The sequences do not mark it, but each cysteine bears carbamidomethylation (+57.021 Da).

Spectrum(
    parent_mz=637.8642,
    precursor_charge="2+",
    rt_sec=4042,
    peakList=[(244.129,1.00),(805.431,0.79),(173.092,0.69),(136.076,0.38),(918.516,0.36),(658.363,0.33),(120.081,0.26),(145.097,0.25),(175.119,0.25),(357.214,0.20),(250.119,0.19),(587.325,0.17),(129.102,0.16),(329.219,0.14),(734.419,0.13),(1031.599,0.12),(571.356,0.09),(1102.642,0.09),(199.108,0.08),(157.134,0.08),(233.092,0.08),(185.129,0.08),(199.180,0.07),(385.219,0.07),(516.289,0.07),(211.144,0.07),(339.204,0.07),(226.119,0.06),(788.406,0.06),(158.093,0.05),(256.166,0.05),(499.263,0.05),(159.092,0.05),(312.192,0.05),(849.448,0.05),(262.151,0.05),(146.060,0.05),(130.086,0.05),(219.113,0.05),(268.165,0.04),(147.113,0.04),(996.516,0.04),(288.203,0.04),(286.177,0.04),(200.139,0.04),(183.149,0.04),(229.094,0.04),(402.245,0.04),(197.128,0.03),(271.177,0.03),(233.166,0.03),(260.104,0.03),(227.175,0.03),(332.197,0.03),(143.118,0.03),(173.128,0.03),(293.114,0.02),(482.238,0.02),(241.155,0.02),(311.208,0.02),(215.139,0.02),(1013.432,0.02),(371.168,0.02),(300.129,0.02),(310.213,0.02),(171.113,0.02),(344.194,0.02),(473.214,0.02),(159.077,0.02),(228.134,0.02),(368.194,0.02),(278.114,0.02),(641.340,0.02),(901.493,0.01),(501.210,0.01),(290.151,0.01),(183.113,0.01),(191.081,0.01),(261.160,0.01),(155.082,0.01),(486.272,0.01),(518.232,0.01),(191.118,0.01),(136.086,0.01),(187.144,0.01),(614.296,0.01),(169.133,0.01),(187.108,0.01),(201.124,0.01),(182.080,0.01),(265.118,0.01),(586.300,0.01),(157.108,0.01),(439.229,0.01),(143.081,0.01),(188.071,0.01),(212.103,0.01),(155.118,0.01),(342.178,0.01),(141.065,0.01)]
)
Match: TAALIFAANNIR
Assignment confidence: 0.99
Chemical formula: C57H95N17O16 | Mass error: -0.3 ppm | Protein: Phosphohexose mutase family protein (TDE_1998, Q73L67) | Observed mass: 1273.714 Da
Fragment ions: 120.08 -> imm. F | 143.08 -> int(AA) | 145.10 -> a2 | 155.08 -> b2-H2O | 157.11 -> y1-H2O | 157.13 -> int(AL-CO) | 158.09 -> y1-NH3 | 173.09 -> b2 | 175.12 -> y1 | 185.13 -> int(AL) | 191.12 -> int(FA-CO) | 199.18 -> int(LI-CO) | 200.14 -> int(NI-CO) | 219.11 -> int(FA) | 226.12 -> b3-H2O | 227.18 -> int(LI) | 228.13 -> int(NI) | 229.09 -> int(NN) | 233.17 -> int(IF-CO) | 244.13 -> b3 | 256.17 -> int(AAL) | 261.16 -> int(IF) | 271.18 -> y2-NH3 | 288.20 -> y2 | 290.15 -> int(FAA) | 300.13 -> int(ANN) | 329.22 -> a4 | 332.20 -> int(IFA) | 339.20 -> b4-H2O | 342.18 -> int(NNI) | 357.21 -> b4 | 371.17 -> int(AANN) | 385.22 -> y3-NH3 | 402.25 -> y3 | 499.26 -> y4-NH3 | 516.29 -> y4 | 587.33 -> y5 | 641.34 -> y6-NH3 | 658.36 -> y6 | 788.41 -> y7-NH3 | 805.43 -> y7 | 901.49 -> y8-NH3 | 918.52 -> y8 | 1031.60 -> y9 | 1102.64 -> y10

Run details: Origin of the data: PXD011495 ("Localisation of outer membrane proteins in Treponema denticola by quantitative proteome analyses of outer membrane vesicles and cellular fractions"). Sample organism: Treponema denticola ATCC 35405. The digesting enzyme was trypsin. Spectrometer: Q Exactive.